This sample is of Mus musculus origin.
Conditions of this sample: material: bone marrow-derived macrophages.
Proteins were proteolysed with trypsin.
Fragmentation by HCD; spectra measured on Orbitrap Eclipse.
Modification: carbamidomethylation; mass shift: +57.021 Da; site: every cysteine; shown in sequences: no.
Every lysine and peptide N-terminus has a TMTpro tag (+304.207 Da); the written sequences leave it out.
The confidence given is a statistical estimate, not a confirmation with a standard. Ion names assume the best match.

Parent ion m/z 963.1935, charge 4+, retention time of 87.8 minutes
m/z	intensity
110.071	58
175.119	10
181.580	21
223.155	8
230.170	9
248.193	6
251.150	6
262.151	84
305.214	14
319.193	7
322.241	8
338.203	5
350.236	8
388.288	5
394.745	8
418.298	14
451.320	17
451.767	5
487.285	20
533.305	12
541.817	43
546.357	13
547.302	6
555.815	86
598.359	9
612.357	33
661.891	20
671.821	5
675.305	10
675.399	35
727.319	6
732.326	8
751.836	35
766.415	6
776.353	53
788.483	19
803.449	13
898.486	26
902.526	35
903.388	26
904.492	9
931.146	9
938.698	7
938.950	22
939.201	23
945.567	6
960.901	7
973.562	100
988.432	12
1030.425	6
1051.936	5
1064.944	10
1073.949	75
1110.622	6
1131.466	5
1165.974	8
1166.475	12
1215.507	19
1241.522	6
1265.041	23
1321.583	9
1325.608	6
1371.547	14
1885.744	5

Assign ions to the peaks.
{"immonium H": 110.071, "y1": 175.119, "int(HI-28)": 223.155, "int(HI)": 251.150, "y2": 262.151, "whole tag": 305.214, "b1": 418.298, "b2": 546.357, "b7-17^2+": 547.302, "b7^2+": 555.815, "b8^2+": 612.357, "b9^2+": 661.891, "y12^2+": 671.821, "y6": 675.305, "b3": 675.399, "y13^2+": 751.836, "y7": 776.353, "b4": 788.483, "b12-98^2+": 803.449, "b5": 902.526, "y16^2+": 903.388, "precursor-98^4+": 938.698, "precursor-98^4+ 13C": 938.950, "precursor-98^4+ 13C2": 939.201, "a6": 945.567, "y17^2+": 960.901, "b6": 973.562, "y9": 988.432, "y19-18^2+": 1064.944, "y19^2+": 1073.949, "b7": 1110.622, "y20^2+": 1131.466, "y21-98^2+": 1165.974, "y21-98^2+ 13C": 1166.475, "y22-98^2+": 1215.507, "y23-98^2+": 1265.041, "y24-98^2+": 1321.583, "y12-17": 1325.608}

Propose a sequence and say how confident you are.
LQELNAHIVVS(ph)DPEDSTDCPRTPDTPNSDSR (99%)

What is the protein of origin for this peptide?
Serine/threonine-protein kinase N2 (Pkn2, Q8BWW9), residues 100 to 130.